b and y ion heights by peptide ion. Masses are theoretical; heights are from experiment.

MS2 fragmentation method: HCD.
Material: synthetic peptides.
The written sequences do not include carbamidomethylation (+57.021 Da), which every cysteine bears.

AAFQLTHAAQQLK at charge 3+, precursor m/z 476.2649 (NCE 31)
- 143.081 -- 37 = b2
- 147.113 -- 23 = y1
- 260.197 -- 10 = y2
- 290.150 -- 2 = b3
- 294.179 -- 2 = y5^2
- 388.255 -- 4 = y3
- 398.227 -- 24 = y7^2
- 448.751 -- 21 = y8^2
- 505.293 -- 37 = y9^2
- 516.314 -- 4 = y4
- 569.322 -- 31 = y10^2
- 587.351 -- 16 = y5
- 642.857 -- 100 = y11^2
- 658.388 -- 22 = y6
- 678.375 -- 31 = y12^2
- 769.399 -- 5 = b7
- 795.447 -- 19 = y7
- 896.495 -- 20 = y8
- 1009.579 -- 12 = y9

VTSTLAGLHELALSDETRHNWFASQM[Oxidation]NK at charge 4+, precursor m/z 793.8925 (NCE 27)
- 147.113 -- 1 = y1
- 201.123 -- 44 = b2
- 261.156 -- 2 = y2
- 389.203 -- 2 = b4
- 408.191 -- 2 = y3
- 502.287 -- 3 = b5
- 505.269 -- 2 = b10^2
- 573.324 -- 2 = b6
- 622.944 -- 1 = y15^3
- 623.282 -- 6 = y5
- 694.319 -- 7 = y6
- 716.034 -- 3 = b20^3
- 768.362 -- 7 = y12^2
- 810.713 -- 7 = y20^3
- 827.084 -- 1 = b22^3
- 832.884 -- 6 = y13^2
- 841.387 -- 7 = y7
- 848.408 -- 3 = y21^3
- 867.415 -- 16 = y22^3
- 890.397 -- 6 = y14^2
- 891.094 -- 44 = y23^3
- 928.789 -- 22 = y24^3
- 933.913 -- 15 = y15^2
- 962.471 -- 21 = y25^3
- 990.455 -- 10 = y16^2
- 991.482 -- 100 = y26^3
- 1025.165 -- 36 = y27^3
- 1027.467 -- 4 = y8
- 1082.516 -- 6 = y18^2
- 1147.037 -- 6 = y19^2
- 1193.652 -- 2 = b12
- 1215.566 -- 8 = y20^2
- 1300.619 -- 4 = y22^2
- 1336.138 -- 2 = y23^2

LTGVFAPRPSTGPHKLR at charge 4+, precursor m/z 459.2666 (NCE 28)
- 175.119 -- 4 = y1
- 215.139 -- 30 = b2
- 272.160 -- 1 = b3
- 277.182 -- 1 = y4^2
- 288.203 -- 2 = y2
- 325.708 -- 6 = y5^2
- 354.219 -- 4 = y6^2
- 371.229 -- 1 = b4
- 404.743 -- 1 = y7^2
- 415.911 -- 7 = y11^3
- 416.298 -- 4 = y3
- 439.590 -- 9 = y12^3
- 448.259 -- 2 = y8^2
- 488.613 -- 74 = y13^3
- 496.785 -- 2 = y9^2
- 521.635 -- 21 = y14^3
- 540.642 -- 100 = y15^3
- 553.357 -- 3 = y4
- 564.314 -- 1 = b11^2
- 574.325 -- 46 = y16^3
- 574.836 -- 1 = y10^2
- 589.334 -- 1 = b6
- 623.362 -- 46 = y11^2
- 658.881 -- 36 = y12^2
- 707.431 -- 1 = y6
- 732.415 -- 90 = y13^2
- 781.949 -- 5 = y14^2
- 810.460 -- 6 = y15^2
- 992.564 -- 2 = y9

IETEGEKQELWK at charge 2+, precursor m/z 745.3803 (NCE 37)
- 147.113 -- 60 = y1
- 243.134 -- 100 = b2
- 333.192 -- 69 = y2
- 344.182 -- 14 = b3
- 446.276 -- 15 = y3
- 480.761 -- 3 = y7^2
- 509.272 -- 13 = y8^2
- 573.793 -- 10 = y9^2
- 575.319 -- 22 = y4
- 624.317 -- 20 = y10^2
- 659.288 -- 5 = b6
- 688.838 -- 7 = y11^2
- 703.377 -- 20 = y5
- 787.383 -- 5 = b7
- 831.472 -- 32 = y6
- 915.442 -- 24 = b8
- 960.515 -- 6 = y7
- 1017.536 -- 46 = y8
- 1044.484 -- 21 = b9
- 1146.579 -- 13 = y9
- 1157.568 -- 8 = b10
- 1247.627 -- 24 = y10
- 1343.648 -- 3 = b11

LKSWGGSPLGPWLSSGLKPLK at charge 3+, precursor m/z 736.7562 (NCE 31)
- 147.113 -- 23 = y1
- 242.186 -- 38 = b2
- 260.197 -- 7 = y2
- 328.229 -- 2 = y6^2
- 329.218 -- 12 = b3
- 357.250 -- 70 = y3
- 358.690 -- 1 = b7^2
- 371.745 -- 4 = y7^2
- 407.216 -- 2 = b8^2
- 415.261 -- 8 = y8^2
- 471.803 -- 4 = y9^2
- 485.345 -- 16 = y4
- 492.269 -- 3 = b10^2
- 515.298 -- 5 = b4
- 540.795 -- 7 = b11^2
- 564.842 -- 3 = y10^2
- 572.319 -- 3 = b5
- 598.429 -- 3 = y5
- 613.369 -- 20 = y11^2
- 629.341 -- 5 = b6
- 633.835 -- 11 = b12^2
- 641.880 -- 24 = y12^2
- 655.450 -- 17 = y6
- 690.377 -- 4 = b13^2
- 716.373 -- 17 = b7
- 742.482 -- 34 = y7
- 746.948 -- 31 = y14^2
- 790.464 -- 5 = y15^2
- 813.425 -- 6 = b8
- 818.975 -- 4 = y16^2
- 829.514 -- 100 = y8
- 847.485 -- 16 = y17^2
- 926.509 -- 18 = b9
- 940.525 -- 9 = y18^2
- 942.598 -- 42 = y9
- 975.036 -- 6 = b19^2
- 983.531 -- 30 = b10
- 984.041 -- 18 = y19^2
- 1080.584 -- 2 = b11
- 1128.678 -- 13 = y10
- 1225.730 -- 14 = y11
- 1266.663 -- 12 = b12
- 1282.752 -- 17 = y12
- 1379.747 -- 1 = b13
- 1395.836 -- 2 = y13
- 1492.889 -- 8 = y14